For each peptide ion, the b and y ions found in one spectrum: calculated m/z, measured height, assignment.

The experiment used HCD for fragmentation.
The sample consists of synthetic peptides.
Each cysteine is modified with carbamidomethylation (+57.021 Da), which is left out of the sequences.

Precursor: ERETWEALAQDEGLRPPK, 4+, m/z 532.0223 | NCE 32
147.113/130 [y1] 171.113/40 [y3^2] 244.166/150 [y2] 249.163/50 [y4^2] 286.151/20 [b2]
334.216/30 [y6^2] 341.218/240 [y3] 351.664/40 [b5^2] 370.868/20 [y10^3] 398.737/50 [y7^2]
408.563/30 [y11^3] 415.194/30 [b3] 416.185/70 [b6^2] 451.704/60 [b7^2] 456.251/150 [y8^2]
475.256/90 [y13^3] 497.319/120 [y4] 508.246/20 [b8^2] 516.241/240 [b4] 520.280/350 [y9^2]
555.799/999 [y10^2] 612.341/400 [y11^2] 647.859/490 [y12^2] 660.325/30 [b17^3] 667.425/220 [y6]
702.321/360 [b5] 712.381/190 [y13^2] 796.468/160 [y7] 805.420/10 [y14^2] 831.363/330 [b6]
902.400/370 [b7] 911.495/320 [y8] 1015.484/40 [b8] 1039.553/80 [y9] 1110.590/60 [y10]

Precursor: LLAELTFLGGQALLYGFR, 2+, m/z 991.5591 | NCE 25
175.119/40 [y1] 227.175/80 [b2] 298.213/40 [b3] 379.209/140 [y3] 427.255/140 [b4]
540.339/30 [b5] 542.272/170 [y4] 641.387/90 [b6] 655.356/180 [y5] 768.440/90 [y6]
788.455/140 [b7] 839.477/110 [y7] 901.539/80 [b8] 967.536/50 [y8] 1024.557/290 [y9]
1081.579/999 [y10] 1194.663/500 [y11] 1214.678/30 [b12] 1341.731/430 [y12] 1442.779/390 [y13]
1555.863/140 [y14]

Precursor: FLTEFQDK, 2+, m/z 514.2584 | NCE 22
147.113/10 [y1] 261.160/490 [b2] 262.140/20 [y2] 362.207/60 [b3] 384.182/60 [y6^2]
390.198/20 [y3] 440.724/30 [y7^2] 491.250/20 [b4] 537.267/100 [y4] 666.309/100 [y5]
767.357/999 [y6] 880.441/70 [y7]

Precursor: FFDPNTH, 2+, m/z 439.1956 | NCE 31
156.077/529 [y1] 257.124/609 [y2] 295.144/160 [b2] 371.167/160 [y3] 410.171/80 [b3]
468.220/999 [y4] 583.247/390 [y5] 730.315/130 [y6]

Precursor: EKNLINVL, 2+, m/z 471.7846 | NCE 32
132.102/619 [y1] 231.170/240 [y2] 243.140/20 [b4^2] 299.682/30 [b5^2] 356.703/30 [b6^2]
372.188/140 [b3] 406.237/30 [b7^2] 485.272/759 [b4] 598.356/629 [b5] 712.399/999 [b6]
811.467/250 [b7]

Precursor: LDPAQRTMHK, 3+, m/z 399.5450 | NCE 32
147.113/200 [y1] 229.118/300 [b2] 284.172/110 [y2] 391.711/30 [b7^2] 400.713/40 [y6^2]
415.212/20 [y3] 436.232/220 [y7^2] 484.758/999 [y8^2] 516.260/20 [y4] 542.272/90 [y9^2]
782.416/30 [b7] 800.420/110 [y6] 871.457/170 [y7]

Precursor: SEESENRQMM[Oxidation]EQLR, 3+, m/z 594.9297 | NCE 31
175.119/50 [y1] 217.082/430 [b2] 346.124/50 [b3] 416.262/50 [y3] 545.304/60 [y4]
554.273/40 [y8^2] 611.295/190 [y9^2] 675.816/140 [y10^2] 692.340/40 [y5] 719.332/599 [y11^2]
783.854/999 [y12^2] 823.380/20 [y6] 848.375/50 [y13^2] 951.439/20 [y7]

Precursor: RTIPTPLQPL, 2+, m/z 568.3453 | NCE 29
132.102/20 [y1] 229.155/999 [y2] 333.700/50 [b6^2] 357.213/10 [y3] 371.240/40 [b3]
390.242/20 [b7^2] 454.272/10 [b8^2] 567.350/20 [y5] 569.341/220 [b5] 779.477/160 [b7]
907.536/949 [b8]

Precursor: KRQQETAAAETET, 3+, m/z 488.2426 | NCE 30
120.066/999 [y1] 249.108/70 [y2] 421.728/160 [b7^2] 457.246/410 [b8^2] 492.765/659 [b9^2]
557.286/589 [b10^2] 607.810/340 [b11^2] 670.363/100 [b5] 672.331/250 [b12^2] 771.411/70 [b6]
842.448/100 [b7] 913.485/190 [b8] 984.522/90 [b9] 1113.565/100 [b10]